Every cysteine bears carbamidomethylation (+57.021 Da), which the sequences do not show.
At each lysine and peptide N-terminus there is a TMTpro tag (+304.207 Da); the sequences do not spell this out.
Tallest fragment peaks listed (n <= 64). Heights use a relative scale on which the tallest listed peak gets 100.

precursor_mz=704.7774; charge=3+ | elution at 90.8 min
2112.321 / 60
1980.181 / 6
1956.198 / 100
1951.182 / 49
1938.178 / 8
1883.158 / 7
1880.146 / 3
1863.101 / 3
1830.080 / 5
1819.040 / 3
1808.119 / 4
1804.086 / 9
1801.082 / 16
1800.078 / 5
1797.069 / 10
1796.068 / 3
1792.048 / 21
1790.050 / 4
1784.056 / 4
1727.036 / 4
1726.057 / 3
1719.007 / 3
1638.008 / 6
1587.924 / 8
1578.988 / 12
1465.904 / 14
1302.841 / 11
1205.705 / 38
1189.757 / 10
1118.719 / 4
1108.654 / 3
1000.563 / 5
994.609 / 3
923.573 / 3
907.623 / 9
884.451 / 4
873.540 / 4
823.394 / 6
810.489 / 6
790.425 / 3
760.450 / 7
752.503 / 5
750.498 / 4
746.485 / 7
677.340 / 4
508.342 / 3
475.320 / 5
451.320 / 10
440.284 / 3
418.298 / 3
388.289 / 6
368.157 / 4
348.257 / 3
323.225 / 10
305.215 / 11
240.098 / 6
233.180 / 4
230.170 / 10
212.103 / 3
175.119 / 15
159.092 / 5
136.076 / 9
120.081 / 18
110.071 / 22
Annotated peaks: {"175.12": "y1 +R", "810.49": "y6", "923.57": "y7 +I", "994.61": "y8 +A", "1108.65": "y9 +N", "1205.71": "y10 +P", "1638.01": "y11 +K", "475.32": "b2 +GL", "907.62": "b3 +K", "1118.72": "b5 +PN", "1189.76": "b6 +A", "1302.84": "b7 +I", "1465.90": "b8 +Y", "1578.99": "b9 +L", "1726.06": "b10 +F", "2112.32": "parent", "120.08": "Imm-F", "136.08": "Imm-Y", "305.22": "tag ion"}
Best hit: GLKPNAIYLFLVR [99%]
PTMs: only the fixed ones
Elemental formula: C89[13C]14H168N20[15N]4O22
Calculated monoisotopic mass: 2111.3116 Da
Precursor mass error: -0.6 ppm
Backbone bonds with an ion: 10 of 12
From protein: Roundabout homolog 1 (Robo1, O55005)
Position in protein: 623-635
Organism: Rattus norvegicus
Measured neutral mass: 2111.310 Da

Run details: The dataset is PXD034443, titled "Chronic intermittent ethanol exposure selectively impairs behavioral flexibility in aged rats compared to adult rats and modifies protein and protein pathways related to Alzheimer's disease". Species of origin: Rattus norvegicus. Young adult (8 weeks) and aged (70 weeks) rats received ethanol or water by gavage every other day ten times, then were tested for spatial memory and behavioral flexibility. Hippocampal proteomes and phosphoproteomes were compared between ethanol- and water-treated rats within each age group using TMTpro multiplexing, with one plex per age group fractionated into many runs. The peptides result from digestion with trypsin. Data acquired on Q Exactive HF.